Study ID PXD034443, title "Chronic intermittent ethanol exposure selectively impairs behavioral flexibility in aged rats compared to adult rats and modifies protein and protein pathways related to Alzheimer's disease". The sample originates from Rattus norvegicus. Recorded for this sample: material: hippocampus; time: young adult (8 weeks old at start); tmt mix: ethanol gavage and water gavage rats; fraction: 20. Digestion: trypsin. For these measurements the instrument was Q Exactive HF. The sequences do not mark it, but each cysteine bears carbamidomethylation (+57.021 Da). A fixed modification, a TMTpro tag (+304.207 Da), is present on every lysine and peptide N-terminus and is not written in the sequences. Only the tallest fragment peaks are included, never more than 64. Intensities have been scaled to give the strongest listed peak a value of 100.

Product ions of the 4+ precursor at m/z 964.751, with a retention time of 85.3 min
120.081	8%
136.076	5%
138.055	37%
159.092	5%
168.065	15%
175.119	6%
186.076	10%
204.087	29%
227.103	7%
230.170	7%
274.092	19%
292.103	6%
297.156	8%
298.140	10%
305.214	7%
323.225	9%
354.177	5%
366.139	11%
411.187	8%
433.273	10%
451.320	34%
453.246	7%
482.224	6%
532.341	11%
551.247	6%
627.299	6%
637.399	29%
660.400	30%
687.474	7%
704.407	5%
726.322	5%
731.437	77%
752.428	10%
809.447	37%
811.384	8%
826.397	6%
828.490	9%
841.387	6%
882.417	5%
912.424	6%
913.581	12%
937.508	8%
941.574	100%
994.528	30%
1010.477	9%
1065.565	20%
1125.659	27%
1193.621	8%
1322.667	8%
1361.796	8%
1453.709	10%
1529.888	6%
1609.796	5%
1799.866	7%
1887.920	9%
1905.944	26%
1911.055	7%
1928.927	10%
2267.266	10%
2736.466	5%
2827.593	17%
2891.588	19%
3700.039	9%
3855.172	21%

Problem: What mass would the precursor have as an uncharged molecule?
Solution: The calculation (m/z − 1.00728) × 4 returns 3854.975 Da.

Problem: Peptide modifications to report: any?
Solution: Nope.

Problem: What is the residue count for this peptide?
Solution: 31 amino acid residues.

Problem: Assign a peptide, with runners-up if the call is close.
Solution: QVQAPLPSPEASLEAQPAQGVMEQAGQGDWK
Confidence: very strong

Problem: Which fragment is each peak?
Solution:
ion	m/z
immonium W	159.092
internal-PE	227.103
internal-QAP	297.156
internal-PEA	298.140
intact tag	305.214
internal-PAQG	354.177
internal-PSPE	411.187
b1	433.273
y1	451.320
internal-PAQGV	453.246
internal-PSPEA	482.224
b2	532.341
internal-PEASLE	627.299
y2	637.399
b3	660.400
b4	731.437
y3	752.428
y4	809.447
b5	828.490
a6	913.581
y5	937.508
b6	941.574
y6	994.528
y7	1065.565
b8	1125.659
y8	1193.621
y9	1322.667
y10	1453.709
y12	1609.796
y15-H2O	1887.920
y15	1905.944

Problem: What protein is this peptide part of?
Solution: Holocarboxylase synthetase (Hlcs, D4AA38), residues 192 to 222.

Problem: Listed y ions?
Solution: y1, y2, y3, y4, y5, y6, y7, y8, y9, y10, y12 and y15.